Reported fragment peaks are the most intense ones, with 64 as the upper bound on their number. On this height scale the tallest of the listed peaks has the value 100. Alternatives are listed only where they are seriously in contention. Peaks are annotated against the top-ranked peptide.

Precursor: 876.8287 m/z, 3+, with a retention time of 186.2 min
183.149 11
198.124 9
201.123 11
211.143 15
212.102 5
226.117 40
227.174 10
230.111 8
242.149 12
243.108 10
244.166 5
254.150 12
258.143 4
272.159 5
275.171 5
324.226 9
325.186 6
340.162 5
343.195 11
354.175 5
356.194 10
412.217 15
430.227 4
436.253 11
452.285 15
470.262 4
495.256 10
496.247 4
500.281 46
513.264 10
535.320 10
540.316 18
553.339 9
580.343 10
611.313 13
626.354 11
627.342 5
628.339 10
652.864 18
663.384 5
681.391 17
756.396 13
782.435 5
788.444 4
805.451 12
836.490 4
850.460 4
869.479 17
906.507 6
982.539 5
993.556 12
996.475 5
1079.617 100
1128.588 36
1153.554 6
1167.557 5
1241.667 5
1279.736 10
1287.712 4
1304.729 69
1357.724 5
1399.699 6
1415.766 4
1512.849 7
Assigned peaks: 275.171 = y2 +QK | 500.281 = y4 +PQ | 628.339 = y5 +Q | 756.396 = y6 +Q | 869.479 = y7 +L | 1079.617 = y9 +PL | 540.316 = y9++ | 1304.729 = y11 +PQ | 652.864 = y11++ | 201.123 = b2 +IS | 272.159 = b3 +A | 343.195 = b4 +A | 430.227 = b5 +S | 258.143 = y2-NH3 | 611.313 = y5-NH3 | 1287.712 = y11-NH3 | 1415.766 = y12-NH3 | 254.150 = b3-H2O | 325.186 = b4-H2O | 412.217 = b5-H2O | 626.354 = b7-H2O | 836.490 = b9-H2O | 244.166 = a3 | 183.149 = int. PL-CO | 198.124 = int. QP-CO | 211.143 = int. PL | 212.102 = int. QT-H2O | 226.117 = int. QP | 227.174 = int. LL | 230.111 = int. QT | 242.149 = int. LQ | 324.226 = int. PLL | 354.175 = int. QPQ | 436.253 = int. PQPL | 452.285 = int. PLLQ | 580.343 = int. PLLQQ | 681.391 = int. PLLQTQ
Proposed sequence: ISAASITPLLQTQPQPLLQQPQQK 90%
Modified residues: none; Elemental formula: C117H198N32O36; Calculated mass: 2627.4647 Da; Neutral mass: 2627.464 Da

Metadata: Species sampled: Homo sapiens. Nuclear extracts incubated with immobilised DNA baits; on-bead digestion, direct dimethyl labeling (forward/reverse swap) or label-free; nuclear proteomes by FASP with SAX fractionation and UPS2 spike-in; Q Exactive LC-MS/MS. The sample: strain: K562; treatment: none (nuclear proteome); extract: nuclear extract, FASP digest; method: label-free, UPS2 spike-in. Dissociation method: HCD.